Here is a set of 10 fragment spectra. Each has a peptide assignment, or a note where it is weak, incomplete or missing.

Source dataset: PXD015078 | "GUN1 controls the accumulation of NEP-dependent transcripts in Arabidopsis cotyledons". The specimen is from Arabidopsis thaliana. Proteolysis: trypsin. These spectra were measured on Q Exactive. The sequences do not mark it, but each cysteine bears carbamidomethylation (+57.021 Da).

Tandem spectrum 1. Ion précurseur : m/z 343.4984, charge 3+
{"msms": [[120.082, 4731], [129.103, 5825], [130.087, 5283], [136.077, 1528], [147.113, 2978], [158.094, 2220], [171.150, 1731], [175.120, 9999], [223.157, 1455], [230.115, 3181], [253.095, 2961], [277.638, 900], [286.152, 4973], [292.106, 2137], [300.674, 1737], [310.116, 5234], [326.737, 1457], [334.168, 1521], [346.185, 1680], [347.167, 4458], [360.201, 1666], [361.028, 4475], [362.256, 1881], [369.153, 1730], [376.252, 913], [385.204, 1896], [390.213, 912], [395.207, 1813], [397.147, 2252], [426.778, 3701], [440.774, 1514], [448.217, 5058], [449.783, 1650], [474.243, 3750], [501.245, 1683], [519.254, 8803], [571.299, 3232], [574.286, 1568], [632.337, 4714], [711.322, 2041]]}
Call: SGDHLATGDR
Match confidence: high, 99%
Ions assigned: 175.12 y1 +R; 347.17 y3 +GD; 448.22 y4 +T; 519.25 y5 +A; 632.34 y6 +L; 385.20 y7++ +H; 397.15 b4; 158.09 y1-NH3; 501.25 y5-H2O; 369.15 a4; 230.12 int ATG; 310.12 int GDH

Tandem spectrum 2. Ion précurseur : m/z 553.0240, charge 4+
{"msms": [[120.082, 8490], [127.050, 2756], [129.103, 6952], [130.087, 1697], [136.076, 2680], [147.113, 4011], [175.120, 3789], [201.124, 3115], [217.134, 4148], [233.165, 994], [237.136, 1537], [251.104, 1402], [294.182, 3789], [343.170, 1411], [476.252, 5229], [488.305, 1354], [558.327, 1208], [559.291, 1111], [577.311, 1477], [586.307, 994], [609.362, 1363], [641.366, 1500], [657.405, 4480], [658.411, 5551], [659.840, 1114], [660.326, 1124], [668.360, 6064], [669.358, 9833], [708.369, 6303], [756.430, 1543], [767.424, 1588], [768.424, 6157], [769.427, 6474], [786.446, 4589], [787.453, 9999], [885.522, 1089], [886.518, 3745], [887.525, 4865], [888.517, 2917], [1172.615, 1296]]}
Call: KFEAM[Oxidation]GNPFDGDKFTTLFK
Match confidence: fairly high, 90%
Ions assigned: 147.11 y1 +K; 294.18 y2 +F; 609.36 y5 +TTL; 756.43 y6 +F; 586.31 y10++; 659.84 y11++ +F; 708.37 y12++ +P; 476.25 b4; 129.10 y1-H2O; 130.09 y1-NH3; 559.29 b5-CH4SO; 120.08 imm. F

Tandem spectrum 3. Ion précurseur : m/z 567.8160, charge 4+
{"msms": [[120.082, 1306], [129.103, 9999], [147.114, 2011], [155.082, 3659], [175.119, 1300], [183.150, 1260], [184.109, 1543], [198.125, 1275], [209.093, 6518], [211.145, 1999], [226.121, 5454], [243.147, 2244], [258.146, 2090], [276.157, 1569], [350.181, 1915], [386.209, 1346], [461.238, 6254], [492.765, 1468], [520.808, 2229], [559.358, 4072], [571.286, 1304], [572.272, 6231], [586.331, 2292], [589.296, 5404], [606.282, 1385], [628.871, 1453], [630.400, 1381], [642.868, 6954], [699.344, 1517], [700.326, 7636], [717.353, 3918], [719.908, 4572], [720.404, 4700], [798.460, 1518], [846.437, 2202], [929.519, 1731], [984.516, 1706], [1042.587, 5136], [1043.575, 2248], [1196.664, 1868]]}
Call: NKPIILSHHMLPGLQQGQEK
Match confidence: high, 99%
Ions assigned: 147.11 y1 +K; 276.16 y2 +E; 461.24 y4 +GQ; 589.30 y5 +Q; 717.35 y6 +Q; 984.52 y9 +PGL; 492.77 y9++; 243.15 b2 +NK; 520.81 b9++; 586.33 b10++ +M; 642.87 b11++ +L; 719.91 b13++ +PG; 129.10 y1-H2O; 258.15 y2-H2O; 386.21 y3-H2O; 571.29 y5-H2O; 572.27 y5-NH3; 699.34 y6-H2O; 700.33 y6-NH3; 350.18 y6-H2O++; 226.12 b2-NH3; 155.08 int PG; 183.15 int PI-CO; 211.15 int PI; 720.40 b13++ 13C

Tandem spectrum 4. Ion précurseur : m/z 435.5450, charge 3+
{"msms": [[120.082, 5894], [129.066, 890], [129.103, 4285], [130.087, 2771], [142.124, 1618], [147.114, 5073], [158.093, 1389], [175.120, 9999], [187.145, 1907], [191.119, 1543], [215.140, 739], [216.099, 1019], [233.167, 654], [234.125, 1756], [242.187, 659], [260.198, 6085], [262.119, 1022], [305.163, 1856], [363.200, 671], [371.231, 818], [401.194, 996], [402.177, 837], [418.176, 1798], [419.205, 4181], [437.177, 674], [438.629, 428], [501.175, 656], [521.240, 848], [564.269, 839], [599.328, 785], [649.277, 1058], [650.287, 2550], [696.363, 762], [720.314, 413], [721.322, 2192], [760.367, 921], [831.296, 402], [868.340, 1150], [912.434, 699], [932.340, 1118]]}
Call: ITNSEHM[Oxidation]TDLK
Match confidence: fairly high, 90%
Ions assigned: 147.11 y1 +K; 260.20 y2 +L; 760.37 y6; 215.14 b2 +IT; 129.10 y1-H2O; 130.09 y1-NH3; 242.19 y2-H2O; 696.36 y6-CH4SO; 187.15 a2; 501.18 int SEHM[Oxidation]

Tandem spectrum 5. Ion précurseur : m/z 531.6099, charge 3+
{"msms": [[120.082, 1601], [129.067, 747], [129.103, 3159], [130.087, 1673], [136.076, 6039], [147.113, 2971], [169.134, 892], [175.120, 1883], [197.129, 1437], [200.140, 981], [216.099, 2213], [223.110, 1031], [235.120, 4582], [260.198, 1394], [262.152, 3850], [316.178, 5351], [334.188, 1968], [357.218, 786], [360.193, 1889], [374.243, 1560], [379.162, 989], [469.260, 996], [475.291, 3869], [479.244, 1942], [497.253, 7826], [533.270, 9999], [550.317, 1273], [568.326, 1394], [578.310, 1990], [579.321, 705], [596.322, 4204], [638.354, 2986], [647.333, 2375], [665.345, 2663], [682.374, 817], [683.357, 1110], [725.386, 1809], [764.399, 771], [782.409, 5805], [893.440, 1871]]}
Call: HPVYVSQGSYTNIK
Match confidence: high, 99%
Ions assigned: 147.11 y1 +K; 260.20 y2 +I; 374.24 y3 +N; 475.29 y4 +T; 638.35 y5 +Y; 725.39 y6 +S; 782.41 y7 +G; 235.12 b2 +HP; 334.19 b3 +V; 497.25 b4 +Y; 596.32 b5 +V; 683.36 b6 +S; 129.10 y1-H2O; 130.09 y1-NH3; 357.22 y3-NH3; 764.40 y7-H2O; 893.44 y8-NH3; 316.18 b3-H2O; 479.24 b4-H2O; 578.31 b5-H2O; 665.35 b6-H2O; 469.26 a4; 568.33 a5; 169.13 int PV-CO; 197.13 int PV; 216.10 int SQ; 360.19 int PVY; 379.16 int YTN; 136.08 imm. Y

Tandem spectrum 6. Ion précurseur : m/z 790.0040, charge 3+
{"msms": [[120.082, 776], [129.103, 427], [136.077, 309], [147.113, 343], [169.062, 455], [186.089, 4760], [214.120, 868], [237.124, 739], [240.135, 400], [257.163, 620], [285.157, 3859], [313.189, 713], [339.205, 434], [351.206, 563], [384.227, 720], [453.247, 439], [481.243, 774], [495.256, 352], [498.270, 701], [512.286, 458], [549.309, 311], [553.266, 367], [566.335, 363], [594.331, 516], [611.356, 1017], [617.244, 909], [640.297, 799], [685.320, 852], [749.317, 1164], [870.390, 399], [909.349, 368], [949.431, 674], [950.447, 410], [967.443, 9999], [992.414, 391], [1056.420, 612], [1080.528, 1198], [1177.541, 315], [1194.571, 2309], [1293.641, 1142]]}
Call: TYQESLEGGM[Oxidation]TVFCPGDDAM[Oxidation]K
Match confidence: low, 60%
Other contenders: anything else (low, 40%)
Ions assigned: 147.11 y1 +K; 749.32 y7; 909.35 y8 +C; 1056.42 y9 +F; 129.10 y1-H2O; 685.32 y7-CH4SO; 992.41 y9-CH4SO; 237.12 a2; 120.08 imm. F; 136.08 imm. Y

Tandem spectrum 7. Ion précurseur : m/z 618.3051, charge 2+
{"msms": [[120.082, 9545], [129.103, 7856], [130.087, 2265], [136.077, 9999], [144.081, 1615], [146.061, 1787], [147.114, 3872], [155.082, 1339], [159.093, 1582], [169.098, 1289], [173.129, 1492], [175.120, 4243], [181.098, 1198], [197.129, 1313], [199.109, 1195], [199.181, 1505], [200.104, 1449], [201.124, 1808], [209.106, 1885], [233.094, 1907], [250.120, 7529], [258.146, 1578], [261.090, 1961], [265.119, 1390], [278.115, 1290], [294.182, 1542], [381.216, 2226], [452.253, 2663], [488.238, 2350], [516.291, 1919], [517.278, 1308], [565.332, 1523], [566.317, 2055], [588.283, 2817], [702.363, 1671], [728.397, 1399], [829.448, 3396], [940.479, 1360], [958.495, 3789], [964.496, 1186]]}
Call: NYETYIASFK
Match confidence: high, 99%
Ions assigned: 147.11 y1 +K; 294.18 y2 +F; 381.22 y3 +S; 452.25 y4 +A; 565.33 y5 +I; 728.40 y6 +Y; 829.45 y7 +T; 958.50 y8 +E; 278.12 b2 +NY; 129.10 y1-H2O; 130.09 y1-NH3; 940.48 y8-H2O; 261.09 b2-NH3; 250.12 a2; 265.12 int TY; 120.08 imm. F; 136.08 imm. Y

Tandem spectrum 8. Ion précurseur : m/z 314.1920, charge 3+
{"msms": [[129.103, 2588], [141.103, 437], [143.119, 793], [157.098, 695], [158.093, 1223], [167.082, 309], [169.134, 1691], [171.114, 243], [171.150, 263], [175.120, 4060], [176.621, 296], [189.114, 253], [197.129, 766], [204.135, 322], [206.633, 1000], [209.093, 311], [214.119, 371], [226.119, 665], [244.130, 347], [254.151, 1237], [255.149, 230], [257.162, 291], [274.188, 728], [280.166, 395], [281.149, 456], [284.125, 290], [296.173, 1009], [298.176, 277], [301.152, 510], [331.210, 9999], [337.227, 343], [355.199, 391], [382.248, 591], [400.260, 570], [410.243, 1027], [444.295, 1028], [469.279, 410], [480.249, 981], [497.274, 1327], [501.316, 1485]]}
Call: DKPVGLGVR
Match confidence: high, 98%
Ions assigned: 175.12 y1 +R; 274.19 y2 +V; 331.21 y3 +G; 444.30 y4 +L; 501.32 y5 +G; 244.13 b2 +DK; 497.27 b5 +PVG; 158.09 y1-NH3; 257.16 y2-NH3; 226.12 b2-H2O; 480.25 b5-NH3; 469.28 a5; 129.10 int VG-CO; 143.12 int GL-CO; 157.10 int VG; 169.13 int PV-CO; 171.11 int GL; 197.13 int PV; 254.15 int PVG; 382.25 int KPVG

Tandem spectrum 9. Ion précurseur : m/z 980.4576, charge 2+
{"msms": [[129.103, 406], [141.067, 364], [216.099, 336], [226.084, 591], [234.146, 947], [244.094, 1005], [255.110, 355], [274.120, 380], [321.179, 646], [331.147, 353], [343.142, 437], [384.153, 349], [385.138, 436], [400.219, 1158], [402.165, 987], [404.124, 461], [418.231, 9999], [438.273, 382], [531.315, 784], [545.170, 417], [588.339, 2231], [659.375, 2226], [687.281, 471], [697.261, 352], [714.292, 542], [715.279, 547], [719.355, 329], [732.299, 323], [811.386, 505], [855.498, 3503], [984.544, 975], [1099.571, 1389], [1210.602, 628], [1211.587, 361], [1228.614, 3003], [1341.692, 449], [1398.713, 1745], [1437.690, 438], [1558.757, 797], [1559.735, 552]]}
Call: GTNECGIEDEPVAGLPSSK
Match confidence: high, 99%
Ions assigned: 234.15 y2 +SK; 321.18 y3 +S; 418.23 y4 +P; 531.32 y5 +L; 588.34 y6 +G; 659.38 y7 +A; 855.50 y9 +PV; 984.54 y10 +E; 1099.57 y11 +D; 1228.61 y12 +E; 1341.69 y13 +I; 1398.71 y14 +G; 1558.76 y15 +C; 402.17 b4; 732.30 b7 +CGI; 129.10 y1-H2O; 400.22 y4-H2O; 1210.60 y12-H2O; 1211.59 y12-NH3; 141.07 b2-H2O; 255.11 b3-H2O; 384.15 b4-H2O; 385.14 b4-NH3; 545.17 b5-NH3; 714.29 b7-H2O; 715.28 b7-NH3; 216.10 int TN; 226.08 int NE-H2O; 244.09 int NE; 331.15 int CGI; 404.12 int NEC; 438.27 int PVAGL

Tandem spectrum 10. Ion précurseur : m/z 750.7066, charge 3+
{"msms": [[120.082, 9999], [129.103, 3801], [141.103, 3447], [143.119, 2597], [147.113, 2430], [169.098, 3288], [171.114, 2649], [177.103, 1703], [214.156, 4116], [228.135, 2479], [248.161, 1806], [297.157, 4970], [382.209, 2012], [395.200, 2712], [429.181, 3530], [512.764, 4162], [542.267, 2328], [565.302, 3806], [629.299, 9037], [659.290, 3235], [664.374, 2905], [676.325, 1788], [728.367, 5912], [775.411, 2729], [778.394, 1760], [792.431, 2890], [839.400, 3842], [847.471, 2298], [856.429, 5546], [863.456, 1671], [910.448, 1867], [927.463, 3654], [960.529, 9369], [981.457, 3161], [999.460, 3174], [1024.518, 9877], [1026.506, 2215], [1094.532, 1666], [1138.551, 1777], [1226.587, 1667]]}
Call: QIGM[Oxidation]FTFTGLNPAQVSFM[Oxidation]TK
Match confidence: high, 99%
Ions assigned: 147.11 y1 +K; 248.16 y2 +T; 395.20 y3 +M[Oxidation]; 542.27 y4 +F; 629.30 y5 +S; 728.37 y6 +V; 856.43 y7 +Q; 927.46 y8 +A; 1024.52 y9 +P; 512.76 y9++; 1138.55 y10 +N; 999.46 b9; 1226.59 b11 +LN; 129.10 y1-H2O; 565.30 y5-CH4SO; 792.43 y7-CH4SO; 839.40 y7-NH3; 910.45 y8-NH3; 382.21 b4-CH4SO; 429.18 b4-NH3; 981.46 b9-H2O; 1094.53 b10-H2O; 214.16 a2; 141.10 int PA-CO; 143.12 int IG-CO; 169.10 int PA; 171.11 int IG; 228.14 int LN; 297.16 int PAQ; 120.08 imm. F